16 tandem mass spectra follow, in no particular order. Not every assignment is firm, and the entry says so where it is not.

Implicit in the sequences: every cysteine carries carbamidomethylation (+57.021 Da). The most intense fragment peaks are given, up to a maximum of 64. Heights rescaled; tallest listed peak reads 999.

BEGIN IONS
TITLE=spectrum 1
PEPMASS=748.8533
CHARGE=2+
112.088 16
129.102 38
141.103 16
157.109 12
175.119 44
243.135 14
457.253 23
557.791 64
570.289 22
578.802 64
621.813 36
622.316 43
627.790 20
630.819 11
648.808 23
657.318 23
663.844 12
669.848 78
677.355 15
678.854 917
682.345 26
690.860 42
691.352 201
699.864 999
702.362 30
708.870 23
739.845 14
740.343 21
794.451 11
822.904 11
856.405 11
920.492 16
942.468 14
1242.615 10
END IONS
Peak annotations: -
Best candidate: no peptide assigned

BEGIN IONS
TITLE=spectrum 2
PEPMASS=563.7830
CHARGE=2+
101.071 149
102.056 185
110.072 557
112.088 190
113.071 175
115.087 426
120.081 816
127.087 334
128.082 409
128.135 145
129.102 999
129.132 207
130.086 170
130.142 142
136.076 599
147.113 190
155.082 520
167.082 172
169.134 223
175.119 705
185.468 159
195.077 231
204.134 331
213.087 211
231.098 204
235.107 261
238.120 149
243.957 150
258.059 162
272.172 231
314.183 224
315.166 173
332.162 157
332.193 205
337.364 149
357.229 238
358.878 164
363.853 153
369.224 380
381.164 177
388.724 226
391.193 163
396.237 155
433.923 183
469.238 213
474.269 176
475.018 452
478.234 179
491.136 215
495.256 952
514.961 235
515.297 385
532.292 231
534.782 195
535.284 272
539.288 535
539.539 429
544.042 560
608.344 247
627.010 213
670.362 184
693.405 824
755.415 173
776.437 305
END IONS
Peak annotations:
  175.119 y1
  272.172 y2
  608.344 y5
  755.415 y6
  110.072 H immonium
  112.088 R-NH3 immonium
  120.081 F immonium
  136.076 Y immonium
Best candidate: KY(ph)FAKHPR
Conf.: confident
Could also be: nothing close
Molecular formula: C50H76N15O13P
Matched intensity: 18%

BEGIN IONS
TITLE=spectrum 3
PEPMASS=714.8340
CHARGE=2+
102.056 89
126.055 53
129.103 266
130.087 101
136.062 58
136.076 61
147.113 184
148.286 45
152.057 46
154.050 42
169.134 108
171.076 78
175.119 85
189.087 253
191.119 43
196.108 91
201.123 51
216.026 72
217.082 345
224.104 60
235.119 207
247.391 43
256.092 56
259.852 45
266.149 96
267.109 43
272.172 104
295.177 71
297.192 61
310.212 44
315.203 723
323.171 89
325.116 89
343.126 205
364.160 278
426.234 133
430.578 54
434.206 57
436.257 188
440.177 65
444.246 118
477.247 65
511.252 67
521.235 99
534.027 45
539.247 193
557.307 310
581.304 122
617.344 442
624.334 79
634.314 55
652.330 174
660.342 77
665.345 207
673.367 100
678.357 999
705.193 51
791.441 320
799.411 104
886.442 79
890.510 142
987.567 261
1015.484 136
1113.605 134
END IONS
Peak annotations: -
Best candidate: no reliable match

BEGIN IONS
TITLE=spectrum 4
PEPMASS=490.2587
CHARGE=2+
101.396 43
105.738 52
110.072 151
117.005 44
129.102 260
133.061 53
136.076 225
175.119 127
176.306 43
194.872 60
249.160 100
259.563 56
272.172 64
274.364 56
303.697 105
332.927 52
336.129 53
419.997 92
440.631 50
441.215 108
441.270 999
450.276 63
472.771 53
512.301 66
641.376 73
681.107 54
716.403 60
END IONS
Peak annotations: -
Best candidate: unassigned

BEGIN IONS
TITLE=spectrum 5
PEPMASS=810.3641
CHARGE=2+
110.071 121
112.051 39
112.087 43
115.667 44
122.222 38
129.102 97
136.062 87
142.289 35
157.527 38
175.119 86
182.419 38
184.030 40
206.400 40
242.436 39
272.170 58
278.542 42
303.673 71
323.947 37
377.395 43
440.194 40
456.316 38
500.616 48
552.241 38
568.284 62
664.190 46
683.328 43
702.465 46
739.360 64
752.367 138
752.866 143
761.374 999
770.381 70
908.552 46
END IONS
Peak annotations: -
Best candidate: unassigned

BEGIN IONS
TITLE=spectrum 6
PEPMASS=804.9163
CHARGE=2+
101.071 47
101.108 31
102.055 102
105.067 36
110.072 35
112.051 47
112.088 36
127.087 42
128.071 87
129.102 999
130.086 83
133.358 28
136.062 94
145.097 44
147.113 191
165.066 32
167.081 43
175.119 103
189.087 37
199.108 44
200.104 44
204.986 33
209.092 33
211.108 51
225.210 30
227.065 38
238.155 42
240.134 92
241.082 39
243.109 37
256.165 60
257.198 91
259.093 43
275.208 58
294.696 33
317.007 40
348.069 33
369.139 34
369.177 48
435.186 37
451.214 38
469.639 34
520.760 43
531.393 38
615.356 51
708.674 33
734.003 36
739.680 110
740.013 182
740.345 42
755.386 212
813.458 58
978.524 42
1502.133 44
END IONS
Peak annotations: -
Best candidate: unassigned

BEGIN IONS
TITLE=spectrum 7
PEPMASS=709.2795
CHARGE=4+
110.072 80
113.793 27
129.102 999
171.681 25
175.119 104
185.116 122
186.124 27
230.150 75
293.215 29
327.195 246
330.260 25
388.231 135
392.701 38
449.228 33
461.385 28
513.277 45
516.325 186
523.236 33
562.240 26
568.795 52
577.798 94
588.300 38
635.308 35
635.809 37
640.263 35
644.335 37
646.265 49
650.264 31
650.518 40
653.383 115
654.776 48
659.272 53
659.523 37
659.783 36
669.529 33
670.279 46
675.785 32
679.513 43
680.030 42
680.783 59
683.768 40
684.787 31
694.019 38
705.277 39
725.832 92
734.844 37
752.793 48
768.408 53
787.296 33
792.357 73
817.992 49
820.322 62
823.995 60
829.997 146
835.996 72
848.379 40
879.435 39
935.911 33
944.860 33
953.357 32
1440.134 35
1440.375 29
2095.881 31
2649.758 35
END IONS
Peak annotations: -
Best candidate: not identified

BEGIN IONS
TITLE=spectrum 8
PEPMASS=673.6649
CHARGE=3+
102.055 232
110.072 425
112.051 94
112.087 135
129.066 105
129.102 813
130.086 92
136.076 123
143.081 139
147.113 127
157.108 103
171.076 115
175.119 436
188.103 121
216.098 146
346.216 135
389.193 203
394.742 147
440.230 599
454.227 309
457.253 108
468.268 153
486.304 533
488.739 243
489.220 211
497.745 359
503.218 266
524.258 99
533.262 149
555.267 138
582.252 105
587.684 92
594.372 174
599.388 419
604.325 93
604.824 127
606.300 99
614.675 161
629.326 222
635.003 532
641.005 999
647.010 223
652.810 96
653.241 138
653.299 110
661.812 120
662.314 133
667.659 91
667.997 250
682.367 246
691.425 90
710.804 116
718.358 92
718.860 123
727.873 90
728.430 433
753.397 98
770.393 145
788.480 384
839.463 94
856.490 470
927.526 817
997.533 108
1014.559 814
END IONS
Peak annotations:
  175.119 y1
  486.304 y4
  599.388 y5
  728.430 y6
  856.490 y7
  927.526 y8
  1014.559 y9
  604.824 y11^2+
  503.218 b9^2+
  582.252 b11^2+
  710.804 b13^2+
  157.108 y1-H2O
  839.463 y7-NH3
  997.533 y9-NH3
  718.860 y14-NH3^2+
  468.268 b4-H3PO4
  770.393 b8-H3PO4
  454.227 b9-H3PO4^2+
  497.745 b10-H3PO4^2+
  533.262 b11-H3PO4^2+
  661.812 b13-H3PO4^2+
  718.358 b14-H3PO4^2+
  641.005 precursor-H3PO4^3+
  667.659 precursor-H2O^3+
  102.055 E immonium
  110.072 H immonium
  112.087 R-NH3 immonium
  662.314 b13-H3PO4^2+ isotope
Best candidate: RKNS(ph)TGSGHSAQELPTIR
Conf.: leaning
Could also be: RKNST(ph)GSGHSAQELPTIR (doubtful); RKNSTGS(ph)GHSAQELPTIR (doubtful)
The site of the modification is ambiguous.

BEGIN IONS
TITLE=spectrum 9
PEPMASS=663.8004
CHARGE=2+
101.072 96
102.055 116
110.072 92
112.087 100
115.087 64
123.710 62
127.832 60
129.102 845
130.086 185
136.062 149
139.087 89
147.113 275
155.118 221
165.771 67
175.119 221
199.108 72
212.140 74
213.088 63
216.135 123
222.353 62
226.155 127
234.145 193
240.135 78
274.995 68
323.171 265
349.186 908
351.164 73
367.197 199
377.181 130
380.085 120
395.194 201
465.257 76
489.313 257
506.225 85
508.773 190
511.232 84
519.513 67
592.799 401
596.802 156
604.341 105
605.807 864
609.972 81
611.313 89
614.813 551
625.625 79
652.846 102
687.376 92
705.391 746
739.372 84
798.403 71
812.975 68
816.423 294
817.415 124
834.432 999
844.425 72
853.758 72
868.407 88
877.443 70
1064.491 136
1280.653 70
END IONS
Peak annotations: -
Best candidate: unknown

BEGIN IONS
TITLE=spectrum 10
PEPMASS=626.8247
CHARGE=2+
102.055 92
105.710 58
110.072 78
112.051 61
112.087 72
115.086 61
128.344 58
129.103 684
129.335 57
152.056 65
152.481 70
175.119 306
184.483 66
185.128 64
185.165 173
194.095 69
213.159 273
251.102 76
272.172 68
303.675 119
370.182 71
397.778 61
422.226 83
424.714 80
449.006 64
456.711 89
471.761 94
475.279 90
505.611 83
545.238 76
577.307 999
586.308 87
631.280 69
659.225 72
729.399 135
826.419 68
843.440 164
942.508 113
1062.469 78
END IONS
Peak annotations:
  175.119 y1
  577.307 y10^2+
  213.159 b2
  729.399 y7-H3PO4
  843.440 y8-H3PO4
  422.226 y8-H3PO4^2+
  942.508 y9-H3PO4
  471.761 y9-H3PO4^2+
  185.165 a2
  112.087 R-NH3 immonium
Best candidate: VLVNS(ph)ASAQKR
Conf.: tentative
Could also be: VLVNSAS(ph)AQKR (tentative)
The site of the modification is ambiguous.

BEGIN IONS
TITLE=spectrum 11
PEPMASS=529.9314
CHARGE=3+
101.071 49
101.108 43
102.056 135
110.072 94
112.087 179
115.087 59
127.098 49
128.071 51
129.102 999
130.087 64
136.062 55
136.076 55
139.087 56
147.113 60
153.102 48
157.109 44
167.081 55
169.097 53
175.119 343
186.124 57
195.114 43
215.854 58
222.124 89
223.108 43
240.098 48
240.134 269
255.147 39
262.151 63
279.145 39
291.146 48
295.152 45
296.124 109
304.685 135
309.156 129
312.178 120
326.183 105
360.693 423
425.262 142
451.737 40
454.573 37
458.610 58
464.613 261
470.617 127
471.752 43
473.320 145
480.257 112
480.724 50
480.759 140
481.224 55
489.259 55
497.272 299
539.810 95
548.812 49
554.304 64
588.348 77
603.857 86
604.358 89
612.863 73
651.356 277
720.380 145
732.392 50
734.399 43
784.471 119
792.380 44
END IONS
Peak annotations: -
Best candidate: unidentified

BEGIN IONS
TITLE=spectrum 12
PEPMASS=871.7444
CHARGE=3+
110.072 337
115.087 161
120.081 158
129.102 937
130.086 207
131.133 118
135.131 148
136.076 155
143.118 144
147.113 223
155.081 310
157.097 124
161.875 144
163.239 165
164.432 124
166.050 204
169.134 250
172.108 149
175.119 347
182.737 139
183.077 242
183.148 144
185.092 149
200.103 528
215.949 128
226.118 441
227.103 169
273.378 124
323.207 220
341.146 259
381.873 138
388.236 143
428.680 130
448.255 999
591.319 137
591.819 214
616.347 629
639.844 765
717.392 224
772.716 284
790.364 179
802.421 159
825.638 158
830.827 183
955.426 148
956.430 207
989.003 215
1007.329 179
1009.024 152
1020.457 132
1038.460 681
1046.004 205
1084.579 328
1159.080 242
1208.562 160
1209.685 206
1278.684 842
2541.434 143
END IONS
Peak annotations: -
Best candidate: no peptide assigned

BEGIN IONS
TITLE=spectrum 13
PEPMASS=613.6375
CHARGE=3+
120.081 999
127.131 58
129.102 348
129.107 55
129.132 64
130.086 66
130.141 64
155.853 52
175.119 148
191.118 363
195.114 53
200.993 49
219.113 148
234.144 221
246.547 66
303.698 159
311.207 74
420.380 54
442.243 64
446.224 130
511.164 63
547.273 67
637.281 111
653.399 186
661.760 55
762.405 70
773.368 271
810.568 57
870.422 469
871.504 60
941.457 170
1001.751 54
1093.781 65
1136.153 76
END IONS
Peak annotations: -
Best candidate: not identified

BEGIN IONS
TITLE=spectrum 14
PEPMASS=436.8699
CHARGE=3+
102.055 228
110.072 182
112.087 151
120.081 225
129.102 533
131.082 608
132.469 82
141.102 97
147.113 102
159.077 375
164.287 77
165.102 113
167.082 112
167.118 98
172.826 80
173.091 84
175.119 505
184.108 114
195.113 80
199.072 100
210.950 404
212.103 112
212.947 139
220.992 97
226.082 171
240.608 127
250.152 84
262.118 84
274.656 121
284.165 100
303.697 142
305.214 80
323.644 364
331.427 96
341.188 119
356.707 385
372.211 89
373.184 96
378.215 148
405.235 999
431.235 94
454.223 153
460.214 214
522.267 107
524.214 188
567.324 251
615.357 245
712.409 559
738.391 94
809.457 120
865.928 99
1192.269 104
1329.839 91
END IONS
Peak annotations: -
Best candidate: none found

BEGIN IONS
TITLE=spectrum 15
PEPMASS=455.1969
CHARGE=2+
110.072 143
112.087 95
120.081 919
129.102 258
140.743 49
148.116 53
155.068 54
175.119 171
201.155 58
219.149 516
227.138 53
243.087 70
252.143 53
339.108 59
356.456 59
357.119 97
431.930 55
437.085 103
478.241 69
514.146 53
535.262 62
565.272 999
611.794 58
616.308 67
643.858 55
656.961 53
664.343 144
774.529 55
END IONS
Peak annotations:
  175.119 y1
  478.241 y4-H3PO4
  565.272 y5-H3PO4
  664.343 y6-H3PO4
  219.149 a2
  112.087 R-NH3 immonium
  120.081 F immonium
Best candidate: FVSS(ph)FSR
Conf.: leaning
Could also be: FVSSFS(ph)R (doubtful); FVS(ph)SFSR (doubtful)
The site of the modification is ambiguous.

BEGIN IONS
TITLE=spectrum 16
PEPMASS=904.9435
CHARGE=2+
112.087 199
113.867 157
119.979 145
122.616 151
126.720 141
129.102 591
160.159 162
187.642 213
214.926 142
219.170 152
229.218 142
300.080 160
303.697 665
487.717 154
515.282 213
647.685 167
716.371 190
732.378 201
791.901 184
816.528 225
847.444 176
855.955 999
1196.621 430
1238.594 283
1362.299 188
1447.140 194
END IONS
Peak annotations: -
Best candidate: no reliable match

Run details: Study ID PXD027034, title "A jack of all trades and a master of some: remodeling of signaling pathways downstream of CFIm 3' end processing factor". The origin of the sample is Homo sapiens. The study examines the signalling pathways downstream of the mammalian 3' end processing factor CFIm. Human cell lines with siRNA knockdown or stable overexpression of CFIm25 (NUDT21) or CFIm68 (CPSF6) were profiled by multi-omics, including TMT-labelled proteome and phosphoproteome analysis. These runs are phosphopeptide-enriched TMT pools that each combine several conditions. The mass spectrometer used for acquisition was Q Exactive HF.